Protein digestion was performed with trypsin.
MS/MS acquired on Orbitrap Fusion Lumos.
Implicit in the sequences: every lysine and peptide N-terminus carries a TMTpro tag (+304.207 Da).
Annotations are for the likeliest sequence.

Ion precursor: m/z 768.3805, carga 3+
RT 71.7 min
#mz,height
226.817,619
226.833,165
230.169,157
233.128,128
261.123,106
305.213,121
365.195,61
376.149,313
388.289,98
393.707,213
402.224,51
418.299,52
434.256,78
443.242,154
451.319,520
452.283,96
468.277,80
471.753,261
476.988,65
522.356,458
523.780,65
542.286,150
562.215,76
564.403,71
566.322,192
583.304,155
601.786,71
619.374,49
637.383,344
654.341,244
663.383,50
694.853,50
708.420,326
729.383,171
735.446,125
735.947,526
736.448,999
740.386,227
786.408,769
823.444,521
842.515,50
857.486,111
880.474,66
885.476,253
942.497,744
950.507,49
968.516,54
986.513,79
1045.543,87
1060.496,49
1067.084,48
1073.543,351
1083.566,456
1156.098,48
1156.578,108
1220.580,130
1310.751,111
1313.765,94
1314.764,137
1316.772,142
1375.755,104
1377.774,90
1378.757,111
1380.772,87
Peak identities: y1 +K at 451.319, y2 +A at 522.356, y3 +D at 637.383, y4 +A at 708.420, y5 +D at 823.444, y6 +Y at 986.513, y7 +P at 1083.566, y7++ at 542.286, b1 +F at 452.283, b2 +N at 566.322, b3 +Y at 729.383, b4 +G at 786.408, b5 +V at 885.476, b6 +G at 942.497, b7 +M at 1073.543, b8 +M[Oxidation] at 1220.580, y3-H2O at 619.374, b8-CH4SO at 1156.578, a5 at 857.486, a7 at 1045.543, internal PY-CO at 233.128, internal PY at 261.123, internal PYD at 376.149, internal PYDAD at 562.215, intact tag at 305.213
Suggested sequence: FNYGVGMM[Oxidation]PYDADAK
Reliability: 98%
Mass error: -2.7 ppm
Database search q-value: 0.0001
Residues whose order the peaks leave open: none